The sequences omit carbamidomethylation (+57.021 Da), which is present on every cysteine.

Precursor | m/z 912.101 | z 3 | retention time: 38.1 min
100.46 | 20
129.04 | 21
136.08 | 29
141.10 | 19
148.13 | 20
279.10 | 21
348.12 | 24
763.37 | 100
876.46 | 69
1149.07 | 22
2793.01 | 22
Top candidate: DRFTISRDDSQNM[Oxidation]LYLQM[Oxidation]NNLK (low, 60%)
Observed mass: 2733.281 Da
Fragment assignments:
763.37 → y(6)
876.46 → b(7)
136.08 → imm(Y)

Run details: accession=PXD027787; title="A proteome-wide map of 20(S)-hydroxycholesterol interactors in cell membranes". Source species: Mus musculus. Sample conditions: strain: NIH3T3; material: cell lysate; extract: biotinylated 20(S)-hydroxycholesterol probe pulldown. The proteins underwent trypsin digestion. How were the ions fragmented? By HCD.